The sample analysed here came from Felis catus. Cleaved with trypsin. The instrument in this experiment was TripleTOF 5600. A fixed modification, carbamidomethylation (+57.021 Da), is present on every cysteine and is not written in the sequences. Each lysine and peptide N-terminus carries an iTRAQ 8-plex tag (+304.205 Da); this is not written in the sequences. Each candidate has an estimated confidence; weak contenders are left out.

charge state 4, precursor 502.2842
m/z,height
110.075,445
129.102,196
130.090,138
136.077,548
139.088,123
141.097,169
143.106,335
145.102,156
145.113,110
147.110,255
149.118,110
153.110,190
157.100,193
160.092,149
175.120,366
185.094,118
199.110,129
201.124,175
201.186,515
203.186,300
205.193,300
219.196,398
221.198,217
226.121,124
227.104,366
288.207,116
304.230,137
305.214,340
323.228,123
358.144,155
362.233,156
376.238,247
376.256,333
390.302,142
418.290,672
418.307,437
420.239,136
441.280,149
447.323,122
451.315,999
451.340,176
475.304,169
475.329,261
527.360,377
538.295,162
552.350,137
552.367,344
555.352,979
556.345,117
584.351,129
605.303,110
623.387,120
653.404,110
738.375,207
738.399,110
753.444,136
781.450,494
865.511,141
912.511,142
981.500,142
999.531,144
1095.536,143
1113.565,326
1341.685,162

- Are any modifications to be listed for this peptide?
  Negative.

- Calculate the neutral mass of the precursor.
  In daltons, 2005.108, from (m/z − 1.00728) × 4.

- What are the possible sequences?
  LHPEMSNLDLTK (prob. 0.99)

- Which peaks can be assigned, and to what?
    305.214 whole tag
  358.144 int PEM
  390.302 a1
  418.290 b1
  451.315 y1
  527.360 a2
  552.367 y2
  555.352 b2
  781.450 b4
  981.500 b6-H2O
  999.531 b6
  1095.536 b7-H2O
  1113.565 b7
  1341.685 b9

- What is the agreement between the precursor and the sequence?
  The mass error is -2.5 ppm, as the calculated m/z is 502.2855.

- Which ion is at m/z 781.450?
  m/z: 781.450 | Ion: b4 | Description: the first 4 residues (LHPE), charge 1+